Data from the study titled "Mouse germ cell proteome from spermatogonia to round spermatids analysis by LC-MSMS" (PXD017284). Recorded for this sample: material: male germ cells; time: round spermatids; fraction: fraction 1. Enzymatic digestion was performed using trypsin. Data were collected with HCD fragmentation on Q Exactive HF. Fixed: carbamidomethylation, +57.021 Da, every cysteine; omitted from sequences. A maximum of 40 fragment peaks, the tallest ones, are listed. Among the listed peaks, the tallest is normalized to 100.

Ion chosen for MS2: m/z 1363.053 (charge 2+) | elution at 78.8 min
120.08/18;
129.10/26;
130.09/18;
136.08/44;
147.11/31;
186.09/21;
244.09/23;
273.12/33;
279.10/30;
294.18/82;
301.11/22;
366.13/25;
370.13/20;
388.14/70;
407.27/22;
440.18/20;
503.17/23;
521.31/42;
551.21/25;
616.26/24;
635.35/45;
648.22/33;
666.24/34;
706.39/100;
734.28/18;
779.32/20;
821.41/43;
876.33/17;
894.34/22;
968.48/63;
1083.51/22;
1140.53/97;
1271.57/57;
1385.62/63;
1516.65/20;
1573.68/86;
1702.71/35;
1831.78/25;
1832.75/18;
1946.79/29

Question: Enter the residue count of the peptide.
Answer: Residues: 24.

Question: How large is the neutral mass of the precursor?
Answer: 2724.091 Da [(m/z − 1.00728) × 2].

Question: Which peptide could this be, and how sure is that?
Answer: YDSGQDLDEEGMNMGDFDANNIFK
Posterior probability: 0.99
Alternatives: n/a

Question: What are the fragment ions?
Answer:
| m/z | ion |
|---|---|
| 120.08 | immonium F |
| 129.10 | y1-H2O |
| 130.09 | y1-NH3 |
| 136.08 | immonium Y |
| 147.11 | y1 |
| 186.09 | int(GQ) |
| 244.09 | int(QD) |
| 273.12 | int(SGQ) |
| 279.10 | b2 |
| 294.18 | y2 |
| 301.11 | int(GQD) |
| 366.13 | b3 |
| 388.14 | int(DSGQ) |
| 407.27 | y3 |
| 521.31 | y4 |
| 551.21 | b5 |
| 635.35 | y5 |
| 648.22 | b6-H2O |
| 666.24 | b6 |
| 706.39 | y6 |
| 779.32 | b7 |
| 821.41 | y7 |
| 876.33 | b8-H2O |
| 894.34 | b8 |
| 968.48 | y8 |
| 1083.51 | y9 |
| 1140.53 | y10 |
| 1271.57 | y11 |
| 1385.62 | y12 |
| 1516.65 | y13 |
| 1573.68 | y14 |
| 1702.71 | y15 |
| 1831.78 | y16 |
| 1946.79 | y17 |

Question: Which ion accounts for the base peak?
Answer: The peak at m/z 706.39 is y6: the last 6 residues (ANNIFK), charge 1+.

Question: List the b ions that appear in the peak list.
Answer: b2, b3, b5, b6, b7 and b8.

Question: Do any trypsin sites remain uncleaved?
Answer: Count: 0.

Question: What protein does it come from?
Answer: DnaJ homolog subfamily C member 7 (Dnajc7, Q9QYI3), residues 447 to 470.